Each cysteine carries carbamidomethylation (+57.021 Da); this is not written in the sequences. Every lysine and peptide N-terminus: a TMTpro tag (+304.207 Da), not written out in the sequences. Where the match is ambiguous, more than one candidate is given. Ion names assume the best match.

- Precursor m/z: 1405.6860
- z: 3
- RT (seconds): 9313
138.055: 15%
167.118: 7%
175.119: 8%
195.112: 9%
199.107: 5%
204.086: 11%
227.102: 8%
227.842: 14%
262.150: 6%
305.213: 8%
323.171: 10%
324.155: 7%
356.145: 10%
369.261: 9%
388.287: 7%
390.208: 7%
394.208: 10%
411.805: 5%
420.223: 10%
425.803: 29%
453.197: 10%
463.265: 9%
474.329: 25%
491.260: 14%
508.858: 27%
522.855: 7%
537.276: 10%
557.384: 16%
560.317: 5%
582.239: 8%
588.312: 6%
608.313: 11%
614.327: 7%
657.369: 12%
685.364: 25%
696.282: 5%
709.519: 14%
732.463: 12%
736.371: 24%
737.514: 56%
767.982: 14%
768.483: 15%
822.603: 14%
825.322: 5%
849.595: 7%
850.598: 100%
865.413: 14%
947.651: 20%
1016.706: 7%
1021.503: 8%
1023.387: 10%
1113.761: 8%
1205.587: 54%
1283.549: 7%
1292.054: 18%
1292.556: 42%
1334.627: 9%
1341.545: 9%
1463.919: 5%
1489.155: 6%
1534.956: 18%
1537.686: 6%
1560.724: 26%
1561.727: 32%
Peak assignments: [(175.119, "y1+"), (262.150, "y2+"), (390.208, "y3+"), (537.276, "y4+"), (608.313, "y5+"), (736.371, "y7+"), (865.413, "y8+"), (1021.503, "y10+"), (1205.587, "y12+"), (1334.627, "y13+"), (1560.724, "y15+"), (737.514, "b1+"), (369.261, "b1++"), (850.598, "b2+"), (425.803, "b2++"), (947.651, "b3+"), (474.329, "b3++"), (522.855, "b4++"), (1463.919, "b8+"), (732.463, "b8++"), (1534.956, "b9+"), (767.982, "b9++"), (1292.054, "y24-H3PO4++"), (709.519, "a1+"), (822.603, "a2+"), (167.118, "internal PP-CO"), (195.112, "internal PP"), (199.107, "internal PE-CO"), (227.102, "internal PE"), (323.171, "internal PPQ"), (324.155, "internal PPE"), (356.145, "internal PEE"), (394.208, "internal PPQA"), (420.223, "internal PPPQ"), (453.197, "internal PPEE"), (491.260, "internal PPPQA"), (582.239, "internal PPEEE"), (588.312, "internal PPPPQA"), (614.327, "internal PPPPPQ"), (696.282, "internal PPEEEN"), (305.213, "whole tag"), (768.483, "b9++ isotope"), (1292.556, "y24-H3PO4++ isotope"), (1561.727, "y15+ isotope")]
Rank 1: KLPPPPPQAPPEEENES[Phospho]EPEEPSGVEGAAFQSR
Estimated probability: 0.99
Molecular formula: C169[13C]14H283N42[15N]4O65P
Mass error: +0.5 ppm
Bond coverage: 17 of 32
Source protein: Lysine-specific histone demethylase 1A (KDM1A, O60341)
Species: Homo sapiens
Measured neutral mass: 4214.036 Da

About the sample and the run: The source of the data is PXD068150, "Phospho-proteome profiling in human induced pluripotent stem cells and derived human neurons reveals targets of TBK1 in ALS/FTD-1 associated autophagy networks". The sample analysed here came from Homo sapiens. Recorded for this sample: method: TMTpro 18-plex, Orbitrap HCD MS2. Proteolytic enzyme: trypsin. Fragmentation type: HCD.